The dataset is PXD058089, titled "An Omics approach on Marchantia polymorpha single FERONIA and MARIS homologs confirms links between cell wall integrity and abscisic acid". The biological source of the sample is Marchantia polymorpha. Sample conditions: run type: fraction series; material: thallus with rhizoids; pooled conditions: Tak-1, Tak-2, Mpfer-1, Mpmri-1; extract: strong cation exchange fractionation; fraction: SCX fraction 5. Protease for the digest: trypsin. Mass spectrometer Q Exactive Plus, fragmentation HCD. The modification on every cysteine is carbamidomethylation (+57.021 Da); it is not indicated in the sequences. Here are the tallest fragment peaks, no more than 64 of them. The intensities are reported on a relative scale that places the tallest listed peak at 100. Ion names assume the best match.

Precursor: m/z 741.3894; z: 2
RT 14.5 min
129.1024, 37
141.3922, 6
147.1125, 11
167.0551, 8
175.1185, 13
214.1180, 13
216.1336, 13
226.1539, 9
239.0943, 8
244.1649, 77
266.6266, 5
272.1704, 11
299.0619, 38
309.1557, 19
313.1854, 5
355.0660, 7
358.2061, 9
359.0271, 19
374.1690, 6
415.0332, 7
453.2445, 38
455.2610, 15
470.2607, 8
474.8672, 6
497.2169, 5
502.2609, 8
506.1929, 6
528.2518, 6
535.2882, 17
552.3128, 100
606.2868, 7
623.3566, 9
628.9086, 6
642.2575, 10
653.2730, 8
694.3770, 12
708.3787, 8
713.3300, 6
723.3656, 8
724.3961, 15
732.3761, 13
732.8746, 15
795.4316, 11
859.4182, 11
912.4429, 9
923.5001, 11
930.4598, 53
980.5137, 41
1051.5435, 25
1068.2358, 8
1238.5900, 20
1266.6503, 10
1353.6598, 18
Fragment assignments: y1 (147.1125), y2 (244.1649), y3 (358.2061), y4 (455.2610), y5 (552.3128), y6 (623.3566), y7 (694.3770), y8 (795.4316), y10 (923.5001), y11 (980.5137), y12 (1051.5435), y14 (1266.6503), y15 (1353.6598), b2 (216.1336), b5 (502.2609), b10 (859.4182), b11 (930.4598), b14 (1238.5900), y1-18 (129.1024), y2-18 (226.1539), y5-17 (535.2882), y10-18^2 (453.2445), b11-18 (912.4429), precursor-18^2 (732.3761), precursor-17^2 (732.8746), PPN internal (309.1557), SSQA internal (374.1690)
Candidates, best first:
- KSSQAGGATAAPPNPK, probability 0.99
Chemical formula: C62H104N20O22; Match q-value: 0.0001; Species: Marchantia polymorpha; Neutral mass: 1480.764 Da; Stretches of unproven order: S3-Q4, G7-A8